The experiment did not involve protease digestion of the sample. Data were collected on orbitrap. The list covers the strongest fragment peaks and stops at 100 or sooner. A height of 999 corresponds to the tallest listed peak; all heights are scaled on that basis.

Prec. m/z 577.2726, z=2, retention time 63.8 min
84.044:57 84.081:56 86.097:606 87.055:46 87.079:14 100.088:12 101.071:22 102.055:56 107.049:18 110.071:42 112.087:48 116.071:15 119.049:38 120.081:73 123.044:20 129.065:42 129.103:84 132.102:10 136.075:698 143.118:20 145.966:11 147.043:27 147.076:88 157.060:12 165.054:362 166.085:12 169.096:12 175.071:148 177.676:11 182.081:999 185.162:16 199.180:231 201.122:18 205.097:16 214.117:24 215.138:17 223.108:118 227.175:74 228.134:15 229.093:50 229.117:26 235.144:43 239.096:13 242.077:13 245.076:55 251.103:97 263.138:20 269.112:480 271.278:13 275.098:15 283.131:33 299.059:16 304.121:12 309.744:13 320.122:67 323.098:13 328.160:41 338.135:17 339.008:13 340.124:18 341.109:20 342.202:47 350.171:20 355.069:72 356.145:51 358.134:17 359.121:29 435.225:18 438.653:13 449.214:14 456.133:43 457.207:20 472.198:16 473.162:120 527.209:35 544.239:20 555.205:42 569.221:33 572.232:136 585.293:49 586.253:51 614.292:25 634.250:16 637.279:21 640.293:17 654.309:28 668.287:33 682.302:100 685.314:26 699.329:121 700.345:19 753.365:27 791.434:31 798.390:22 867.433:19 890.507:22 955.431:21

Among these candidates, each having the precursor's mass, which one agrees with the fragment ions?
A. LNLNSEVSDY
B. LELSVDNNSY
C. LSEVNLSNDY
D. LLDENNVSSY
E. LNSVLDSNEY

The answer is LLDENNVSSY, option D.

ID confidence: 99%
Interpreted peaks: {"E-H2O immonium": 84.044, "L/I immonium": 86.097, "N immonium": 87.055, "E immonium": 102.055, "Y immonium": 136.075, "int SS-CO": 147.076, "int SS-H2O": 157.060, "int SS": 175.071, "y1": 182.081, "a2": 199.180, "int LD-CO": 201.122, "int NV": 214.117, "b2": 227.175, "int NN": 229.093, "int LD": 229.117, "int DE": 245.076, "y2-H2O": 251.103, "y2": 269.112, "int NNV": 328.160, "y3-H2O": 338.135, "int ENN-H2O": 340.124, "int DEN-H2O": 341.109, "b3": 342.202, "y3": 356.145, "int ENN": 358.134, "int DEN": 359.121, "int DENN": 473.162, "b6-NH3": 682.302, "b6": 699.329, "b7": 798.390, "b9-NH3": 955.431}